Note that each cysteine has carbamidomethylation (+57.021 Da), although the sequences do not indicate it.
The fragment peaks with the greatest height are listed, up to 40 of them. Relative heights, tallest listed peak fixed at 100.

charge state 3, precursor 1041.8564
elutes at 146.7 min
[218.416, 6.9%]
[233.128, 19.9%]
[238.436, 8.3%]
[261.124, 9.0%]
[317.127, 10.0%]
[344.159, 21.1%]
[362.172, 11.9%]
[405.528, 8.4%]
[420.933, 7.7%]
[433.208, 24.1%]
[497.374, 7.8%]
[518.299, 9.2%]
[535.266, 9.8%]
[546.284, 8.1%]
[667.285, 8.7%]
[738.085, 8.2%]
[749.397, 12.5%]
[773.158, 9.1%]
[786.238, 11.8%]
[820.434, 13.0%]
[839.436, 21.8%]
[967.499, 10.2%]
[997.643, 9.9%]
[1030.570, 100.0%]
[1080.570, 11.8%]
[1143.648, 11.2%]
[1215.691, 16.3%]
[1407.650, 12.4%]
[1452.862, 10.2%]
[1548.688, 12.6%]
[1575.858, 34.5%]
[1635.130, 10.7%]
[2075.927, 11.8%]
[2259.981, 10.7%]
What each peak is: int VCG at 317.127, int PYT-H2O at 344.159, int PYT at 362.172, int PYTA at 433.208, y4 at 535.266, y6 at 749.397, y7 at 820.434, y9 at 1030.570, y10 at 1143.648, b14 at 1548.688, y14 at 1575.858
Proposed peptides:
#1 VQEEGLQFDSVCGVPYTALPLATIICSR | uncertain, 60%

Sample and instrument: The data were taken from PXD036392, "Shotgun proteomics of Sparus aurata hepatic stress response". The sample under study is from Sparus aurata. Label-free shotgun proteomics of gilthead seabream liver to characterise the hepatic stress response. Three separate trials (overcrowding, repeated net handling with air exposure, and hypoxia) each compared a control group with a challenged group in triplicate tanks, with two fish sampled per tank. The sample: material: liver; trial: net handling; time: 45 days. Digestion of the proteins employed trypsin. The instrument was Q Exactive.